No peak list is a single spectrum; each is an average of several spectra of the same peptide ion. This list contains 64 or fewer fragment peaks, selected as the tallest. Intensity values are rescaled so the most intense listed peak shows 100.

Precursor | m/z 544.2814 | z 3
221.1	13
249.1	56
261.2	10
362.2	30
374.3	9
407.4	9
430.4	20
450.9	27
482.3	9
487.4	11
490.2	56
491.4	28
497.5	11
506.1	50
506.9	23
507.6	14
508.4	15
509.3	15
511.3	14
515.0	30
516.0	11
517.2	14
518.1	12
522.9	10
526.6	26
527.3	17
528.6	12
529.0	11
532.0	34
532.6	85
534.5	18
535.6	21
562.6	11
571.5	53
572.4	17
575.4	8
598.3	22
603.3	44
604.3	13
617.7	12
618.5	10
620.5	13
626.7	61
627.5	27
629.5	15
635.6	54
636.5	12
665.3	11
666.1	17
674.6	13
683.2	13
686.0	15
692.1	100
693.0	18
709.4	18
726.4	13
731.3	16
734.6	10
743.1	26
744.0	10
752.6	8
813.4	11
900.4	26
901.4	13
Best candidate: Q[-17.0265]HLQIQSSQSHLNK, very strong, 99%
Mods: cyclisation to pyroglutamate on Q1; Formula: C69H111N23O23; Calculated mass: 1629.8223 Da; Share of listed intensity explained: 48%; Bond coverage: 12 of 13; Protein's organism: Rattus norvegicus
Marked peaks:
692.1	y12++
490.2	b4
249.1	b2
635.6	y11++
571.5	y10++
603.3	b5
362.2	b3
515.0	y9++
450.9	y8++
900.4	y8
743.1	b13++
598.3	y5
731.3	b6
629.5	b11++
686.0	b12++
511.3	y4
517.2	b9++
221.1	a2
604.3	b5 M+1
901.4	y8 M+1
726.4	y6
813.4	y7
261.2	y2
407.4	y7++
374.3	y3

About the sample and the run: The sample originates from Rattus norvegicus. Precursor fragmentation: CID. Low-resolution MS/MS; allow 0.5 m/z on fragment masses.